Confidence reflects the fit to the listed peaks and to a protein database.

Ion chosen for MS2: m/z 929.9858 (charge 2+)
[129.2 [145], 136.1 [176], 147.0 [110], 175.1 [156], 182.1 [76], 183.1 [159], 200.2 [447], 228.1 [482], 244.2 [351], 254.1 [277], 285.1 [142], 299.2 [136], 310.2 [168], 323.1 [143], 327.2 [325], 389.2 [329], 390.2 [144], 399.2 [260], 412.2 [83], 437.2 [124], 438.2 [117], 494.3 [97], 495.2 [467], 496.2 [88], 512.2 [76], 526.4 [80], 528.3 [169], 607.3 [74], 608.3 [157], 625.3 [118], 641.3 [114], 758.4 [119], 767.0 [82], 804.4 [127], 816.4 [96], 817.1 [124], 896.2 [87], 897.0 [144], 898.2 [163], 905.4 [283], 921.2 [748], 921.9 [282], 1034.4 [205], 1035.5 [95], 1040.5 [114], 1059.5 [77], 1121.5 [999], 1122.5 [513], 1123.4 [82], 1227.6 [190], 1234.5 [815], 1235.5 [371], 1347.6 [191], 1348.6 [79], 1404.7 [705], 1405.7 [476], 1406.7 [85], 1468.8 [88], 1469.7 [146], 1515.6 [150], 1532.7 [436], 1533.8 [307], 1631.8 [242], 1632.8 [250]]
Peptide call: QVVQGLLSETYLESHR (confident, 99%)
Calculated mass: 1857.9585 Da
Matched intensity: 74%
Bond coverage: 13 of 15
Observed mass: 1857.957 Da
Residues the ladder does not order: Q1-V2, S14-H15
Fragment annotation:
136.1: imm. Y
175.1: y(1)+
200.2: a(2)+
228.1: b(2)+
299.2: a(3)+
310.2: b(3)-NH3+
327.2: b(3)+
399.2: y(3)+
437.2: b(4)-H2O+
494.3: b(5)-H2O+
495.2: b(5)-NH3+
496.2: b(5)-NH3+ iso1
512.2: b(5)+
528.3: y(4)+
607.3: b(6)-H2O+
608.3: b(6)-NH3+
625.3: b(6)+
641.3: y(5)+
767.0: y(13)++
804.4: y(6)+
816.4: y(14)++
905.4: y(7)+
921.2: precursor-H2O++
1034.4: y(8)+
1035.5: y(8)+ iso1
1121.5: y(9)+
1122.5: y(9)+ iso1
1234.5: y(10)+
1235.5: y(10)+ iso1
1347.6: y(11)+
1348.6: y(11)+ iso1
1404.7: y(12)+
1405.7: y(12)+ iso1
1515.6: y(13)-NH3+
1532.7: y(13)+
1533.8: y(13)+ iso1
1631.8: y(14)+
1632.8: y(14)+ iso1

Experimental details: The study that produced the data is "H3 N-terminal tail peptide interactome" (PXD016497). Source species: Xenopus laevis. Sample details: material: egg extract; extract: biotinylated H3.3 N-terminal tail peptide pull-down, streptavidin beads. The proteins had been digested by trypsin. Fragmentation: HCD; instrument: Orbitrap Fusion. Low-resolution MS/MS; allow 0.5 m/z on fragment masses.